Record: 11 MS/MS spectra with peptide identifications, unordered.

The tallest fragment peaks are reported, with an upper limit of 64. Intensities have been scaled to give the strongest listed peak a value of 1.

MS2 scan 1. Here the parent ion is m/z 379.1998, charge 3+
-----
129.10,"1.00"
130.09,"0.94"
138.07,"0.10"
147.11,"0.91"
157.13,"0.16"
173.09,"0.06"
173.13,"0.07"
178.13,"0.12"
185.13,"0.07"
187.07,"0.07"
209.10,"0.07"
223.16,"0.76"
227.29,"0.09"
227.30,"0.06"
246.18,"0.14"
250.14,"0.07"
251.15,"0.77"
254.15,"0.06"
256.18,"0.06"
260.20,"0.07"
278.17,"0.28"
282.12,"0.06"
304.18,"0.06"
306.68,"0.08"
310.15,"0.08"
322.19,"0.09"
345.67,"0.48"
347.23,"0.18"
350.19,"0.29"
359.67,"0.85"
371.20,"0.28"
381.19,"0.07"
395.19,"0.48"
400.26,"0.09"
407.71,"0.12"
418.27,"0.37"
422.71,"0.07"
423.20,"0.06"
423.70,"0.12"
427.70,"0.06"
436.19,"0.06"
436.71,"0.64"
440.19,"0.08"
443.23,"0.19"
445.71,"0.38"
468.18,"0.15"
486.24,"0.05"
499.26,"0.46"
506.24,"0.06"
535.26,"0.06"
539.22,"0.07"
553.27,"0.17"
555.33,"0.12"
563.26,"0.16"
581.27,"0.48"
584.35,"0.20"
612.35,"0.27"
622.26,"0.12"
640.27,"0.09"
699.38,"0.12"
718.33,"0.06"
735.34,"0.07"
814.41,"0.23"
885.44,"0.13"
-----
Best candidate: HLADSGHATVK - almost certain
Monoisotopic mass: 1134.5782 Da
Precursor error: -0.5 ppm
Backbone bonds with an ion: 9 of 10
Neutral mass: 1134.578 Da
Peak assignments:
mz,ion
147.11,y1 +K
246.18,y2 +V
347.23,y3 +T
418.27,y4 +A
555.33,y5 +H
278.17,y5^2+
612.35,y6 +G
306.68,y6^2+
699.38,y7 +S
350.19,y7^2+
814.41,y8 +D
407.71,y8^2+
885.44,y9 +A
443.23,y9^2+
251.15,b2 +HL
322.19,b3 +A
581.27,b6 +DSG
718.33,b7 +H
359.67,b7^2+
395.19,b8^2+ +A
445.71,b9^2+ +T
129.10,y1-H2O
130.09,y1-NH3
400.26,y4-H2O
304.18,b3-H2O
506.24,b5-H2O
563.26,b6-H2O
436.71,b9-H2O^2+
486.24,b10-H2O^2+
223.16,a2
553.27,a6
157.13,internal-LA-CO
173.09,internal-AT
185.13,internal-LA
187.07,internal-AD
209.10,internal-HA
282.12,internal-SGH
310.15,internal-HAT

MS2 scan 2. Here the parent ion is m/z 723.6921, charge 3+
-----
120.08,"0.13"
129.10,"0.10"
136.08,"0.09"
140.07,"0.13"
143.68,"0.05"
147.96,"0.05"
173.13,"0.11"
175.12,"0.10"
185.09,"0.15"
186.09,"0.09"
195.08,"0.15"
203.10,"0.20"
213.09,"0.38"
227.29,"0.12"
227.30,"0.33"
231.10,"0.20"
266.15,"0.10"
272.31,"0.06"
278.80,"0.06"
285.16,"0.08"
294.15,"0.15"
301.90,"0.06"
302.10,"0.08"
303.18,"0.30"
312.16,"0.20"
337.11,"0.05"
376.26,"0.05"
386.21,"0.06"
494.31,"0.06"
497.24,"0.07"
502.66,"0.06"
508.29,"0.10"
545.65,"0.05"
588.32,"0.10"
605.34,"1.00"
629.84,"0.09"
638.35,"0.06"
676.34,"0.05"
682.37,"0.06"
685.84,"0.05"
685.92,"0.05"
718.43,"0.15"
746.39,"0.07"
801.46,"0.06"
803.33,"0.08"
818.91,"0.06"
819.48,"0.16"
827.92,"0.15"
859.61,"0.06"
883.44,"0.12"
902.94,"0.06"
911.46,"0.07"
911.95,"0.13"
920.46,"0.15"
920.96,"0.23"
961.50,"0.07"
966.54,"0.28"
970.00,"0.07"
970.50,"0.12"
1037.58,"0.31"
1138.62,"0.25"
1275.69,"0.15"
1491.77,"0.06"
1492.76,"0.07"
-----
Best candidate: ETVGQYESHTAFTLPGLYR - almost certain
Monoisotopic mass: 2168.0538 Da
Precursor error: +0.3 ppm
Backbone bonds with an ion: 12 of 18
Neutral mass: 2168.054 Da
Peak assignments:
mz,ion
175.12,y1 +R
508.29,y4 +GLY
605.34,y5 +P
303.18,y5^2+
718.43,y6 +L
819.48,y7 +T
966.54,y8 +F
1037.58,y9 +A
1275.69,y11 +HT
638.35,y11^2+
1491.77,y13 +ES
746.39,y13^2+
827.92,y14^2+ +Y
920.46,y16^2+ +GQ
970.00,y17^2+ +V
231.10,b2 +ET
588.32,y5-NH3
801.46,y7-H2O
629.84,y11-NH3^2+
818.91,y14-H2O^2+
883.44,y15-NH3^2+
911.46,y16-H2O^2+
911.95,y16-NH3^2+
213.09,b2-H2O
312.16,b3-H2O
497.24,b5-H2O
203.10,a2
186.09,internal-GQ
285.16,internal-VGQ
386.21,internal-TVGQ
120.08,Imm-F
136.08,Imm-Y
920.96,y16^2+ isotope
970.50,y17^2+ isotope
1492.76,y13 isotope

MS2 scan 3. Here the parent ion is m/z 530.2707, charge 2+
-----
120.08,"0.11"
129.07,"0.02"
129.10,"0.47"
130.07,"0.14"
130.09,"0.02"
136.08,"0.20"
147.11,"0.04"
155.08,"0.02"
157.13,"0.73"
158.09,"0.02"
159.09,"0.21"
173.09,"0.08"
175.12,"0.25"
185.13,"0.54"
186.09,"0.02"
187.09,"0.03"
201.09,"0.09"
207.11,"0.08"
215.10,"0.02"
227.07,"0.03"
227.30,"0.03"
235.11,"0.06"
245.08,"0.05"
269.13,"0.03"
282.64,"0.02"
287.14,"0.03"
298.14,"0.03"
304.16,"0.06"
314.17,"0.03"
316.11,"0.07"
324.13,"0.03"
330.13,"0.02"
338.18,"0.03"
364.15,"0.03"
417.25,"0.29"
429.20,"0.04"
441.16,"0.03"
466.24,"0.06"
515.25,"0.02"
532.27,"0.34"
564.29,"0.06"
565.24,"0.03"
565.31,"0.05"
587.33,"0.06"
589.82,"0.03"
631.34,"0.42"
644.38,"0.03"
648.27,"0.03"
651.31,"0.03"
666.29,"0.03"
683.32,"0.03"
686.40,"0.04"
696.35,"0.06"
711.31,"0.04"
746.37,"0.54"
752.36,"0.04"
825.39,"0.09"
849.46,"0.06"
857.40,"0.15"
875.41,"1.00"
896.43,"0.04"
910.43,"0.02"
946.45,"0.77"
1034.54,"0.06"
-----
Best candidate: LAEDVDLER - almost certain
Monoisotopic mass: 1058.5244 Da
Precursor error: +2.3 ppm
Backbone bonds with an ion: 8 of 8
Neutral mass: 1058.527 Da
Peak assignments:
mz,ion
175.12,y1 +R
304.16,y2 +E
417.25,y3 +L
532.27,y4 +D
631.34,y5 +V
746.37,y6 +D
875.41,y7 +E
946.45,y8 +A
185.13,b2 +LA
314.17,b3 +E
429.20,b4 +D
158.09,y1-NH3
287.14,y2-NH3
515.25,y4-NH3
857.40,y7-H2O
157.13,a2
173.09,internal-AE-CO
201.09,internal-AE
215.10,internal-DV
227.07,internal-ED-H2O
245.08,internal-ED
316.11,internal-AED
330.13,internal-DVD

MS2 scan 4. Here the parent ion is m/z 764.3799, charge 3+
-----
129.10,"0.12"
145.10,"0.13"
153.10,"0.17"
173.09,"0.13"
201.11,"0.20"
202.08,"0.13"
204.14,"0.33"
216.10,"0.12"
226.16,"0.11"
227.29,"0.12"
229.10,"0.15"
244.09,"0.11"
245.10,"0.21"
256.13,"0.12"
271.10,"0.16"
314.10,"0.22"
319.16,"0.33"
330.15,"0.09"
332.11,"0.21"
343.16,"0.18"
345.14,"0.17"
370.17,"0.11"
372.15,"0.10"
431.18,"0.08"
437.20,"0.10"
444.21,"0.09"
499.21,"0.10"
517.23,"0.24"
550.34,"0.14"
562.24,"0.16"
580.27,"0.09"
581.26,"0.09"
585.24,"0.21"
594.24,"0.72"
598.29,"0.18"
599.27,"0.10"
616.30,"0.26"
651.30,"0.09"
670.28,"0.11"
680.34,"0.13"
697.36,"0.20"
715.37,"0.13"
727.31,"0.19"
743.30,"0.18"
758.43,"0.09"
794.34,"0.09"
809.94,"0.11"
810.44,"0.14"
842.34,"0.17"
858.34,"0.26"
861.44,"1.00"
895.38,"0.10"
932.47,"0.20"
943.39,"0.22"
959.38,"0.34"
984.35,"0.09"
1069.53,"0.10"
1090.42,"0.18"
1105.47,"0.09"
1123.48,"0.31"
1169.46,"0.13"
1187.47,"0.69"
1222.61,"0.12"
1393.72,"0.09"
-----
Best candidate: DSEVNQPKPVQHAPLVDC[Methylthio]IR - highly likely
Monoisotopic mass: 2290.1198 Da
Precursor error: -0.9 ppm
Backbone bonds with an ion: 9 of 19
Neutral mass: 2290.118 Da
Peak assignments:
mz,ion
437.20,y3 +C[Methylthio]IR
651.30,y5 +VD
861.44,y7 +PL
932.47,y8 +A
1069.53,y9 +H
1393.72,y12 +PVQ
697.36,y12^2+
809.94,y14^2+ +PK
332.11,b3 +DSE
431.18,b4 +V
1222.61,b11
680.34,b12^2+ +H
314.10,b3-H2O
343.16,internal-EVN
550.34,internal-PKPVQ
810.44,y14^2+ isotope

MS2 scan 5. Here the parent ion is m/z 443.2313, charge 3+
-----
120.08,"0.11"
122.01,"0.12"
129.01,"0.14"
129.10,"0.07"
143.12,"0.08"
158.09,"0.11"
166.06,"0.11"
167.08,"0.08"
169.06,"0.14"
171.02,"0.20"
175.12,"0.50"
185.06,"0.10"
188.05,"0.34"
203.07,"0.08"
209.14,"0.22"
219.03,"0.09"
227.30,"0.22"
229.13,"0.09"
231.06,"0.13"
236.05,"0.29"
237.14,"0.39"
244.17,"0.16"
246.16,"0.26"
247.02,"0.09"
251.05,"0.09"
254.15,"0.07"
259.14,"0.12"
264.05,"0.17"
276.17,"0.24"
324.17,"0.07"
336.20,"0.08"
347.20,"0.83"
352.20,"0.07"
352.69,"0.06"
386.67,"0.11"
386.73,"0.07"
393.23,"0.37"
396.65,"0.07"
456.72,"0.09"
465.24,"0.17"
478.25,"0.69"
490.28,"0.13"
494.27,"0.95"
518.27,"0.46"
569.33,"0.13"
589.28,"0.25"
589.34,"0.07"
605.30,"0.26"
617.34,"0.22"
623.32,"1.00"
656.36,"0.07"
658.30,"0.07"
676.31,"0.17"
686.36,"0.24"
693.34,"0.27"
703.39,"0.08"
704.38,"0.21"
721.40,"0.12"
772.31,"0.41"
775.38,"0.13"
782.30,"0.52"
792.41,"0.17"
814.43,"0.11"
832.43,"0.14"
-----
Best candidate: EGLVHVSQMATR - almost certain
Monoisotopic mass: 1326.6714 Da
Precursor error: +0.5 ppm
Backbone bonds with an ion: 7 of 11
Neutral mass: 1326.672 Da
Peak assignments:
mz,ion
175.12,y1 +R
276.17,y2 +T
347.20,y3 +A
478.25,y4 +M
693.34,y6 +SQ
792.41,y7 +V
465.24,y8^2+ +H
158.09,y1-NH3
259.14,y2-NH3
589.28,y5-NH3
676.31,y6-NH3
775.38,y7-NH3
456.72,y8-NH3^2+
169.06,b2-H2O
518.27,b5-H2O
617.34,b6-H2O
704.38,b7-H2O
352.69,b7-H2O^2+
832.43,b8-H2O
324.17,internal-HVS
336.20,internal-VHV

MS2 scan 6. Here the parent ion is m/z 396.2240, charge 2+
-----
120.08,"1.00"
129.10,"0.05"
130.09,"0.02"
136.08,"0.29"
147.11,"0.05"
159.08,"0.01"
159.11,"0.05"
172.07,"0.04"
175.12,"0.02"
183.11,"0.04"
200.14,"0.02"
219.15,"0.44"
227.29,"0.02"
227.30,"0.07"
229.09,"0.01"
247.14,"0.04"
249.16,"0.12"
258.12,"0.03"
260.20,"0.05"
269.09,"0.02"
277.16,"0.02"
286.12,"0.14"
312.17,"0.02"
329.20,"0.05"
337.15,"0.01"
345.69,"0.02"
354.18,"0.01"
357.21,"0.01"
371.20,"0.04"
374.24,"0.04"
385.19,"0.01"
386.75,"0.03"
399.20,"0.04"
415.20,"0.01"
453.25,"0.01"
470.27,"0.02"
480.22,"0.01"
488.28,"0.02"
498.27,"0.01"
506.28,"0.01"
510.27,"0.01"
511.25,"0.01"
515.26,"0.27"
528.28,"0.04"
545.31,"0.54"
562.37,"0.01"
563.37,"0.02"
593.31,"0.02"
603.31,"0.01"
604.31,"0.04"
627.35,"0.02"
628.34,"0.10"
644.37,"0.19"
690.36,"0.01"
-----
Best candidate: FVGNNLK - almost certain
Monoisotopic mass: 790.4337 Da
Precursor error: -0.4 ppm
Backbone bonds with an ion: 6 of 6
Neutral mass: 790.433 Da
Peak assignments:
mz,ion
147.11,y1 +K
260.20,y2 +L
374.24,y3 +N
488.28,y4 +N
545.31,y5 +G
644.37,y6 +V
247.14,b2 +FV
129.10,y1-H2O
130.09,y1-NH3
357.21,y3-NH3
470.27,y4-H2O
528.28,y5-NH3
627.35,y6-NH3
219.15,a2
172.07,internal-GN
229.09,internal-NN
286.12,internal-GNN
385.19,internal-VGNN
399.20,internal-GNNL
120.08,Imm-F

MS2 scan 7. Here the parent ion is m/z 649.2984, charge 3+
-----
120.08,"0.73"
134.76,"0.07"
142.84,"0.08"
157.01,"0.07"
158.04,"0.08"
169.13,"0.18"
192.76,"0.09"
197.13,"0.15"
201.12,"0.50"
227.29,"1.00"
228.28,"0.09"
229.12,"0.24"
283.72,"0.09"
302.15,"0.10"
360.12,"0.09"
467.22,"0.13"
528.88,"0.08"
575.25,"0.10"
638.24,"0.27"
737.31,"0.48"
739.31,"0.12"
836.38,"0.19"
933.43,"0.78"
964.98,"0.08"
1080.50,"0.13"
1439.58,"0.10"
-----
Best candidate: DIIEM[Oxidation]TFFPVVNEAC[Methylthio]R - highly likely
Monoisotopic mass: 1944.8784 Da
Precursor error: -2.6 ppm
Backbone bonds with an ion: 6 of 15
Neutral mass: 1944.873 Da
Peak assignments:
mz,ion
638.24,y5
737.31,y6 +V
836.38,y7 +V
933.43,y8 +P
467.22,y8^2+
1080.50,y9 +F
229.12,b2 +DI
201.12,a2
169.13,internal-PV-CO
197.13,internal-PV
120.08,Imm-F

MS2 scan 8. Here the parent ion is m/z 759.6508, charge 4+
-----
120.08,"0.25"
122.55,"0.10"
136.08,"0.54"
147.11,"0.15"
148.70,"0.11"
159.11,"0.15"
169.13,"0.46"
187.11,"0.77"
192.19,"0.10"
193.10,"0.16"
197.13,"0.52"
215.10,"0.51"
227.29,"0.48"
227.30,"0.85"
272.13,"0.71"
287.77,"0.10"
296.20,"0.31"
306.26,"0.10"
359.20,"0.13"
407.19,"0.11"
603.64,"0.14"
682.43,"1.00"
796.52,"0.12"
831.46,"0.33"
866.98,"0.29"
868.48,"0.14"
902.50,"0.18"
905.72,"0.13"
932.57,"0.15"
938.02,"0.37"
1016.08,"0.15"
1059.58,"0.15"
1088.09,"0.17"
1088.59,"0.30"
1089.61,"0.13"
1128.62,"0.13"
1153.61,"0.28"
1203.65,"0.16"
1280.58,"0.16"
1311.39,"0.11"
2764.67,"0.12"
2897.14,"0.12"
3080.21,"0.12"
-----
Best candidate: DVGYPVVMGSGVAAASTYLQHHIPLIPSR - highly likely
Monoisotopic mass: 3034.5699 Da
Precursor error: +1.4 ppm
Backbone bonds with an ion: 12 of 28
Neutral mass: 3034.574 Da
Peak assignments:
mz,ion
359.20,y3 +PSR
682.43,y6 +PLI
932.57,y8 +HI
831.46,y14^2+
866.98,y15^2+ +A
902.50,y16^2+ +A
938.02,y17^2+ +A
1059.58,y20^2+ +SGV
1088.09,y21^2+ +G
1153.61,y22^2+ +M
215.10,b2 +DV
272.13,b3 +G
187.11,a2
169.13,internal-PV-CO
197.13,internal-PV
296.20,internal-PVV
136.08,Imm-Y
1088.59,y21^2+ isotope

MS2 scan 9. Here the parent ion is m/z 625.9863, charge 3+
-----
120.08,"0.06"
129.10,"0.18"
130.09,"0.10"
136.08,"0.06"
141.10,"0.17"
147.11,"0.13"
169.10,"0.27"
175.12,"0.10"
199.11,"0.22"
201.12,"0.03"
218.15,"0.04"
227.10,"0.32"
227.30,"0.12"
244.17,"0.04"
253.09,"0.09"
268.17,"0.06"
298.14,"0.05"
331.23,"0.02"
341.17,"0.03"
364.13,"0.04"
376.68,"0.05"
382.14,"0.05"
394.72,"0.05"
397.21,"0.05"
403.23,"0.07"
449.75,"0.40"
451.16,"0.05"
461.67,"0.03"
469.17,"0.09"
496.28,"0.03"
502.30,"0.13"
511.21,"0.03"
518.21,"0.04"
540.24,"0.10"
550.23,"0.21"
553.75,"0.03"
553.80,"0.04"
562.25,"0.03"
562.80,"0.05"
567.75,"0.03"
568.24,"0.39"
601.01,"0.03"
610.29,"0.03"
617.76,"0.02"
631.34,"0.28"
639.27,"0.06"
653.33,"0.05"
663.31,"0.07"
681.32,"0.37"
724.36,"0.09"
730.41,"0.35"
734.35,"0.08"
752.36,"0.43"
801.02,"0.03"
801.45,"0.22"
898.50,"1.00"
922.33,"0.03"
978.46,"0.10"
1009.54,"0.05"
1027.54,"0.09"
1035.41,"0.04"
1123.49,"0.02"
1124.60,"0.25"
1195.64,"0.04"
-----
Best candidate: HDESVIAPEPAVEVVER - almost certain
Monoisotopic mass: 1874.9374 Da
Precursor error: -0.2 ppm
Backbone bonds with an ion: 14 of 16
Protein: Reticulon-like protein B1 (RTNLB1, Q9SUR3)
Organism: Arabidopsis thaliana
Neutral mass: 1874.937 Da
Peak assignments:
mz,ion
175.12,y1 +R
403.23,y3 +VE
502.30,y4 +V
631.34,y5 +E
730.41,y6 +V
801.45,y7 +A
898.50,y8 +P
449.75,y8^2+
1027.54,y9 +E
1124.60,y10 +P
562.80,y10^2+
1195.64,y11 +A
253.09,b2 +HD
382.14,b3 +E
469.17,b4 +S
568.24,b5 +V
681.32,b6 +I
341.17,b6^2+
752.36,b7 +A
376.68,b7^2+
978.46,b9 +PE
1009.54,y9-H2O
553.80,y10-H2O^2+
364.13,b3-H2O
451.16,b4-H2O
550.23,b5-H2O
663.31,b6-H2O
734.35,b7-H2O
540.24,a5
653.33,a6
724.36,a7
141.10,internal-AP-CO
169.10,internal-AP
199.11,internal-PE-CO
227.10,internal-PE
268.17,internal-PAV
298.14,internal-APE
397.21,internal-EPAV
496.28,internal-PAVEV

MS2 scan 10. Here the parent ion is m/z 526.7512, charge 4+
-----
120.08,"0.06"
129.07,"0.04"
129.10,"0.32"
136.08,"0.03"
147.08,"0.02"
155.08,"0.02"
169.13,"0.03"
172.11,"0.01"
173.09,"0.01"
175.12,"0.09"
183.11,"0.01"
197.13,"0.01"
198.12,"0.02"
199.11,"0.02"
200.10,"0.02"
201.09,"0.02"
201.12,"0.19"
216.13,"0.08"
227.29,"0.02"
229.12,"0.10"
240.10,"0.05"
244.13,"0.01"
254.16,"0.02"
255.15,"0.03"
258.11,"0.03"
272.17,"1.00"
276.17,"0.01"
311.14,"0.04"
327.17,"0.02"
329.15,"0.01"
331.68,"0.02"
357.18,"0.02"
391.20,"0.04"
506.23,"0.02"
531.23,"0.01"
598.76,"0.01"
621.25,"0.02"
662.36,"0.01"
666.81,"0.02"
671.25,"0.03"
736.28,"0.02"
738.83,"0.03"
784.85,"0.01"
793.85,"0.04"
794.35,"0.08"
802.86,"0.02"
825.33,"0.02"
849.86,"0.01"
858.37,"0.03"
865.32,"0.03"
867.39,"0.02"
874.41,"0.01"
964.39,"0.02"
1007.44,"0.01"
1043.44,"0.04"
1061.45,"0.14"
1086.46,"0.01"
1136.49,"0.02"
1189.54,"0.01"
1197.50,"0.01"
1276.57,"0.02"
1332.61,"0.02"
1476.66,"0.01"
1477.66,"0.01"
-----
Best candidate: VEQAESKPVEDDDFKDPR - highly likely
Monoisotopic mass: 2102.9756 Da
Precursor error: +0.0 ppm
Backbone bonds with an ion: 8 of 17
Neutral mass: 2102.976 Da
Peak assignments:
mz,ion
175.12,y1 +R
272.17,y2 +P
662.36,y5 +FKD
331.68,y5^2+
1007.44,y8 +DDD
1136.49,y9 +E
1332.61,y11 +PV
666.81,y11^2+
874.41,y15^2+
229.12,b2 +VE
357.18,b3 +Q
254.16,y2-H2O
255.15,y2-NH3
201.12,a2
169.13,internal-PV-CO
172.11,internal-QA-CO
173.09,internal-AE-CO
197.13,internal-PV
198.12,internal-SK-H2O
200.10,internal-QA
201.09,internal-AE
216.13,internal-SK
240.10,internal-EQ-H2O
244.13,internal-KD
258.11,internal-EQ
276.17,internal-FK
311.14,internal-EQA-H2O
329.15,internal-EQA
391.20,internal-DFK
506.23,internal-DDFK
671.25,internal-PVEDDD
120.08,Imm-F

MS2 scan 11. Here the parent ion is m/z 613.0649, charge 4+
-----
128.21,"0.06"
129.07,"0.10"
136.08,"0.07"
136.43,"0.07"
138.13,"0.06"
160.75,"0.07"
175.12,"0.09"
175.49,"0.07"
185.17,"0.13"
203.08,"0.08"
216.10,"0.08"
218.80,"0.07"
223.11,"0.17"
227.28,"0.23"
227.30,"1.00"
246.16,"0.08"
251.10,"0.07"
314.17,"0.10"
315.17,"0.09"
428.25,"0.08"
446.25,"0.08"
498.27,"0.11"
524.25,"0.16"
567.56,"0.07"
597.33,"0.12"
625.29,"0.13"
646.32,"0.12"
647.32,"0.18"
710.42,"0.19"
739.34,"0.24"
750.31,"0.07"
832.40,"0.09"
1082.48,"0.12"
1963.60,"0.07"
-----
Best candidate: AGQQLVIVSQVLMDDINTGYER - highly likely
Monoisotopic mass: 2448.2319 Da
Precursor error: -0.6 ppm
Backbone bonds with an ion: 9 of 21
Neutral mass: 2448.230 Da
Peak assignments:
mz,ion
175.12,y1 +R
524.25,y4 +GYE
625.29,y5 +T
739.34,y6 +N
1082.48,y9 +DDI
129.07,b2 +AG
498.27,b5 +QQL
597.33,b6 +V
710.42,b7 +I
315.17,internal-VSQ
428.25,internal-IVSQ
136.08,Imm-Y

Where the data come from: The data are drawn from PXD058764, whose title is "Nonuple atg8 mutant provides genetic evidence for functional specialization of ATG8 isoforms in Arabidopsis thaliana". Origin (species): Arabidopsis thaliana. The study tests whether the nine ATG8 isoforms of Arabidopsis thaliana have specialised functions, using a nonuple atg8 mutant complemented with single isoforms. Proximity labelling proteomics (TurboID fused to ATG8A or ATG8H, with TurboID alone as control) in seedlings under nitrogen starvation or control medium identifies isoform-specific interactors. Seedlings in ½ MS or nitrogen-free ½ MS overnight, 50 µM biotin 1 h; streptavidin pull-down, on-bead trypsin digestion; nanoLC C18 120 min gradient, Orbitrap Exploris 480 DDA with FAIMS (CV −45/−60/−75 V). The sample: strain: Col-0; material: seedlings, 7-day-old; extract: streptavidin pull-down of biotinylated proteins, on-bead trypsin digest. The proteins had been digested by trypsin. MS instrument: Orbitrap Exploris 480 | fragmentation: HCD.